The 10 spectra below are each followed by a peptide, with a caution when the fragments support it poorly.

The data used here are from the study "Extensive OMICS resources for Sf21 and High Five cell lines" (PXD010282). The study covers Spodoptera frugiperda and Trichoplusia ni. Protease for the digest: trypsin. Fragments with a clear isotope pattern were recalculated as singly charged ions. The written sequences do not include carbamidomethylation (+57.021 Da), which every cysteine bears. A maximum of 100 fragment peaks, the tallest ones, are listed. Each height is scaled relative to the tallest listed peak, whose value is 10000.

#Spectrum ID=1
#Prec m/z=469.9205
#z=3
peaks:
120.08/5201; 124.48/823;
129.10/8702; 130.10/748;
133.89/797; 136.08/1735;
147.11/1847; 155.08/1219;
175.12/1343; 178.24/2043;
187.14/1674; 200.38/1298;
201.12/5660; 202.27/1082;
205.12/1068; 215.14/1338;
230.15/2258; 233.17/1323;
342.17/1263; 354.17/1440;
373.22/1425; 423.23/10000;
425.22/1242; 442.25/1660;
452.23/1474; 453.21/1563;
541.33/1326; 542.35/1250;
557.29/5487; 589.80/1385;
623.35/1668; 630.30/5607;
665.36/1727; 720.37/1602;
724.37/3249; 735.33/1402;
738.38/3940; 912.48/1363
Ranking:
1. KGELEIDSLTFR, probability 0.90
PTMs: none
What each peak is:
* 175.12 = y1
* 423.23 = y3
* 623.35 = y5
* 738.38 = y6
* 557.29 = b5
* 720.37 = y6-H2O
* 120.08 = immonium F

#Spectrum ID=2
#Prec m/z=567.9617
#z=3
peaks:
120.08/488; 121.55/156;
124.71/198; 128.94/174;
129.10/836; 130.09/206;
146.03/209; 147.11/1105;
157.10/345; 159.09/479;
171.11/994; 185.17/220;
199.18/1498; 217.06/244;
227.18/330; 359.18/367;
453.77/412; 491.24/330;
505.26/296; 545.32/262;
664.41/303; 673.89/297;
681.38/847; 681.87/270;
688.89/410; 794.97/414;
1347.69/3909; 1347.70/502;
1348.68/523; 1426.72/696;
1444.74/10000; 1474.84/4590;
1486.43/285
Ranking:
1. IGSPPNDDLEKEFLK, probability 0.90
PTMs: none
What each peak is:
* 147.11 = y1
* 664.41 = y5
* 453.77 = y7 2+
* 1347.69 = y11
* 1444.74 = y12
* 171.11 = b2
* 129.10 = y1-H2O
* 130.09 = y1-NH3
* 1426.72 = y12-H2O
* 120.08 = immonium F

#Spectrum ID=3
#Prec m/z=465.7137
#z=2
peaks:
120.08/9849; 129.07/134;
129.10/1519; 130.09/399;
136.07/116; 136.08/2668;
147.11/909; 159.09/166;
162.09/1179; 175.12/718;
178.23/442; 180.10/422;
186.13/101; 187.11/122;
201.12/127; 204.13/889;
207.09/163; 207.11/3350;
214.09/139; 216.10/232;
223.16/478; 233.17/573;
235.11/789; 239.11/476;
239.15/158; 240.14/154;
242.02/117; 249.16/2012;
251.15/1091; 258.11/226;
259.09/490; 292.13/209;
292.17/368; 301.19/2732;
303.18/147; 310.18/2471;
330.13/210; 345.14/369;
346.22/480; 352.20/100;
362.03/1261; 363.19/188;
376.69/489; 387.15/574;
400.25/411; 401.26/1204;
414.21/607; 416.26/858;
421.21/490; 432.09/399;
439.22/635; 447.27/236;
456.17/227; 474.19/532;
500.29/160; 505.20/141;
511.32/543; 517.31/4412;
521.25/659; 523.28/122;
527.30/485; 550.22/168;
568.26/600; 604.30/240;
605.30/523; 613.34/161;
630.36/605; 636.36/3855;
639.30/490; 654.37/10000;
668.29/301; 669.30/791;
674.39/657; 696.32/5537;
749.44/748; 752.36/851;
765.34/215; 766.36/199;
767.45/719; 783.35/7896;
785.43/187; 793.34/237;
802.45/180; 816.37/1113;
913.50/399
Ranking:
1. FSGAEEYK, probability 0.99
PTMs: none
Protein match: Carboxypeptidase (LOC113494524, A0A7E5VK88)
What each peak is:
* 147.11 = y1
* 310.18 = y2
* 439.22 = y3
* 568.26 = y4
* 639.30 = y5
* 696.32 = y6
* 783.35 = y7
* 235.11 = b2
* 292.13 = b3
* 129.10 = y1-H2O
* 130.09 = y1-NH3
* 292.17 = y2-H2O
* 421.21 = y3-H2O
* 765.34 = y7-H2O
* 207.11 = a2
* 129.07 = internal GA
* 216.10 = internal SGA
* 258.11 = internal GAE
* 259.09 = internal EE
* 330.13 = internal AEE
* 345.14 = internal SGAE
* 387.15 = internal GAEE
* 120.08 = immonium F
* 136.08 = immonium Y

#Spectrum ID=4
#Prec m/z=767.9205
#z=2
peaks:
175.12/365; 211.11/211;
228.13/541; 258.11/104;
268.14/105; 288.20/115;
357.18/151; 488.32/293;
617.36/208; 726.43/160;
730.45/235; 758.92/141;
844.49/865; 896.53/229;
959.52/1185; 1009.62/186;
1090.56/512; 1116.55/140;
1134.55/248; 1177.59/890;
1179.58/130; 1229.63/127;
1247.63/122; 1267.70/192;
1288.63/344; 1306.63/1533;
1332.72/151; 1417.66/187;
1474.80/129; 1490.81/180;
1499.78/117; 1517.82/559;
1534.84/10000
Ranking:
1. [-17.0265]-QREELGITHSLIR, probability 0.90
PTMs: cyclisation to pyroglutamate on the N-terminus
Protein match: cystathionine gamma-lyase (LOC113502164, A0A7E5WG34)
What each peak is:
* 175.12 = y1
* 288.20 = y2
* 488.32 = y4
* 726.43 = y6
* 896.53 = y8
* 1009.62 = y9
* 1267.70 = y11
* 268.14 = b2
* 1134.55 = b10
* 1247.63 = b11
* 1116.55 = b10-H2O
* 1229.63 = b11-H2O
* 758.92 = precursor-H2O 2+
* 1534.84 = precursor

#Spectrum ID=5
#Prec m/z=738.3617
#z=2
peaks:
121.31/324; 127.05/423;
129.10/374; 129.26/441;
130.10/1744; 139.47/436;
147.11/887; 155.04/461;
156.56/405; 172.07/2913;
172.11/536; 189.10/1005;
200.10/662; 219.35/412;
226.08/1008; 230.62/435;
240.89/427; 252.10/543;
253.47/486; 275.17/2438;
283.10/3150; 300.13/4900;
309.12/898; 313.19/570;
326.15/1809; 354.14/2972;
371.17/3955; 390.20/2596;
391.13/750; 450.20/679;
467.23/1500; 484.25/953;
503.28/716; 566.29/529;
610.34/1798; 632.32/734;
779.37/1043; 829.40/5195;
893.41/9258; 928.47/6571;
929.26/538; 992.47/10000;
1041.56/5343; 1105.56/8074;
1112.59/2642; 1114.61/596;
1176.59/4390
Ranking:
1. GNQALVNM[+15.9949]EIDGAK, probability 0.99
PTMs: oxidation on M8
Protein match: von Willebrand factor A domain-containing protein 8 (LOC113501696, A0A7E5WDE9)
What each peak is:
* 147.11 = y1
* 275.17 = y3
* 390.20 = y4
* 503.28 = y5
* 632.32 = y6
* 779.37 = y7
* 893.41 = y8
* 992.47 = y9
* 1105.56 = y10
* 1176.59 = y11
* 172.07 = b2
* 300.13 = b3
* 371.17 = b4
* 484.25 = b5
* 129.10 = y1-H2O
* 829.40 = y8-CH4SO
* 928.47 = y9-CH4SO
* 1041.56 = y10-CH4SO
* 1112.59 = y11-CH4SO
* 155.04 = b2-NH3
* 283.10 = b3-NH3
* 354.14 = b4-NH3
* 467.23 = b5-NH3
* 566.29 = b6-NH3
* 172.11 = internal QA-CO
* 200.10 = internal QA
* 313.19 = internal QAL
* 391.13 = internal NM[+15.9949]E

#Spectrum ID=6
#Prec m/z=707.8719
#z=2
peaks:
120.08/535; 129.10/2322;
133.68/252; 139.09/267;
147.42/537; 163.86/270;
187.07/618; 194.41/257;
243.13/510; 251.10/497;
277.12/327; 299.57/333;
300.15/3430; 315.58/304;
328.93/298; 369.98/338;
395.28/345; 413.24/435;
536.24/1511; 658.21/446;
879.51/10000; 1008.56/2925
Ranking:
1. DYKEPILFSFR, probability 0.60
What each peak is:
* 879.51 = y7
* 1008.56 = y8
* 536.24 = b4
* 251.10 = a2
* 120.08 = immonium F

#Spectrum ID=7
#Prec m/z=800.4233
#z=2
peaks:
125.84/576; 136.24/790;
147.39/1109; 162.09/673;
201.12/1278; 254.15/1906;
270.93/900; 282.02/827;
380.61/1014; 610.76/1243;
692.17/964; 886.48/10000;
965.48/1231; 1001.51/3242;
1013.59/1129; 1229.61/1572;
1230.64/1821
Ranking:
1. VTAVDIDPAMLDIAR, probability 0.90
PTMs: none
Protein match: LOW QUALITY PROTEIN: methyltransferase-like protein 13 (LOC113501336, A0A7E5WC18)
What each peak is:
* 886.48 = y8
* 1001.51 = y9
* 1229.61 = y11
* 201.12 = b2
* 254.15 = b3-H2O

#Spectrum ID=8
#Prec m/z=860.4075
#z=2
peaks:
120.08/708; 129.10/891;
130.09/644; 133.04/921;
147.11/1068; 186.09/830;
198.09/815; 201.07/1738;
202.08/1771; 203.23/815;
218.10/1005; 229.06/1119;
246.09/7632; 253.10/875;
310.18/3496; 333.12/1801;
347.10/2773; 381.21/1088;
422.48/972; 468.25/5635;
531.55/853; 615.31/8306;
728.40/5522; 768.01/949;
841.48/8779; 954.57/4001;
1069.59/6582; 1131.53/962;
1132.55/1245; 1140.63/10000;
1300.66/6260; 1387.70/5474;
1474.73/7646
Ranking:
1. MNSSCADILLFSAYK, probability 0.99
PTMs: only the fixed ones
What each peak is:
* 147.11 = y1
* 310.18 = y2
* 381.21 = y3
* 468.25 = y4
* 615.31 = y5
* 728.40 = y6
* 841.48 = y7
* 954.57 = y8
* 1069.59 = y9
* 1140.63 = y10
* 1300.66 = y11
* 1387.70 = y12
* 1474.73 = y13
* 246.09 = b2
* 333.12 = b3
* 129.10 = y1-H2O
* 130.09 = y1-NH3
* 229.06 = b2-NH3
* 218.10 = a2
* 202.08 = internal NS
* 347.10 = internal CAD
* 120.08 = immonium F
* 133.04 = immonium C(cam)

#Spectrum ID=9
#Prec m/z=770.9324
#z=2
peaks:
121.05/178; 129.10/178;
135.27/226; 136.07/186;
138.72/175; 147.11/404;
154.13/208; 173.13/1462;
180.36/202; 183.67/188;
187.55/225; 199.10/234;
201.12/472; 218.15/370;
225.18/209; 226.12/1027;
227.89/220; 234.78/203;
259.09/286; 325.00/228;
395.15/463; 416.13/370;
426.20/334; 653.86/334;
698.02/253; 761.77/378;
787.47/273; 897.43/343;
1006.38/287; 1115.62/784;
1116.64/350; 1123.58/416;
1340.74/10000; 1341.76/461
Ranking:
1. TVPQAEKLDDLLAK, probability 0.90
PTMs: none
Protein match: Adenylate kinase (LOC113496813, A0A7E5VUG2)
What each peak is:
* 147.11 = y1
* 218.15 = y2
* 1115.62 = y10
* 1340.74 = y12
* 201.12 = b2
* 129.10 = y1-H2O
* 173.13 = a2
* 226.12 = internal PQ
* 426.20 = internal PQAE

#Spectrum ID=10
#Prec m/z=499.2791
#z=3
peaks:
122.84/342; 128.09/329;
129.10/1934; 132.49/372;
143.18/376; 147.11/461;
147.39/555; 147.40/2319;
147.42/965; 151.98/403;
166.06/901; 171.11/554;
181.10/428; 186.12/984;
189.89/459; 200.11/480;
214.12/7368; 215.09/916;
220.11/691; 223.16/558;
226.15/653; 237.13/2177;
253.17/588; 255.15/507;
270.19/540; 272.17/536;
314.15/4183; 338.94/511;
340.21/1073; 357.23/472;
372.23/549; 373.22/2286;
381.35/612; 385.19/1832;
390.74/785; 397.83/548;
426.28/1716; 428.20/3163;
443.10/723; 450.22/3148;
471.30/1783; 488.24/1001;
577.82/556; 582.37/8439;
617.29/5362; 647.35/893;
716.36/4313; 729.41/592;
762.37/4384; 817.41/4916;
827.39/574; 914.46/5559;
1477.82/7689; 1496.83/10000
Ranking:
1. IRSPKPTVEDTPR, probability 0.99
PTMs: none
Protein match: Uncharacterized protein LOC113492085 (LOC113492085, A0A7E5VA75)
What each peak is:
* 272.17 = y2
* 373.22 = y3
* 488.24 = y4
* 617.29 = y5
* 716.36 = y6
* 817.41 = y7
* 914.46 = y8
* 270.19 = b2
* 357.23 = b3
* 582.37 = b5
* 340.21 = b6 2+
* 390.74 = b7 2+
* 255.15 = y2-NH3
* 253.17 = b2-NH3